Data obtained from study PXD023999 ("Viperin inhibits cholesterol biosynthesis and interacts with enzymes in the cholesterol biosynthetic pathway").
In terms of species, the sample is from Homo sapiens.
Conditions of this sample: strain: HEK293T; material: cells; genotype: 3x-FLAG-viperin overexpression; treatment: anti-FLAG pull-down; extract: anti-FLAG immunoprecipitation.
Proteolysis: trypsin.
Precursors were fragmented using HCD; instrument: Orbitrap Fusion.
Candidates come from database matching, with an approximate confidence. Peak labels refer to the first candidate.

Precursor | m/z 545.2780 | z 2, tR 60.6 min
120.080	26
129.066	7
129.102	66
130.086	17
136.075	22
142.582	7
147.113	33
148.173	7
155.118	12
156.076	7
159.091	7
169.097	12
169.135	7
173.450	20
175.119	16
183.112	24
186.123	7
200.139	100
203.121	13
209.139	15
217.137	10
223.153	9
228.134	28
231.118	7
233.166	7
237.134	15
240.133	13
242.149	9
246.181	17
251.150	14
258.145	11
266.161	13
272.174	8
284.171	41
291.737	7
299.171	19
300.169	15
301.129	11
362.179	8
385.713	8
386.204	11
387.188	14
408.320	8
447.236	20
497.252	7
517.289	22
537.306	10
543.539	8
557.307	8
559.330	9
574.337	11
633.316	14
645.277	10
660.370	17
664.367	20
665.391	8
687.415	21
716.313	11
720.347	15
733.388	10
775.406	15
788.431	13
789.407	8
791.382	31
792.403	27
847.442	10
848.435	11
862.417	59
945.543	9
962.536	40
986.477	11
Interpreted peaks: 147.113 y1 | 284.171 y2 | 447.236 y3 | 633.316 y4 | 720.347 y5 | 791.382 y6 | 862.417 y7 | 228.134 b2 | 299.171 b3 | 129.102 y1-H2O | 130.086 y1-NH3 | 266.161 y2-H2O | 387.188 y6-H2O++ | 200.139 a2 | 136.075 Imm-Y | 159.091 Imm-W
Candidate peptides:
* NLAASWYHK: 99%
Chemical formula: C51H72N14O13 | Precursor mass error: +1.0 ppm | Matched intensity: 42% | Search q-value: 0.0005 | Protein's organism: Homo sapiens | Measured neutral mass: 1088.541 Da
Probable co-eluting peptide: KGIQFLQEK (2+), giving 186.123 b2 | 574.337 b5 | 664.367 y5 | 687.415 b6 | 962.536 y8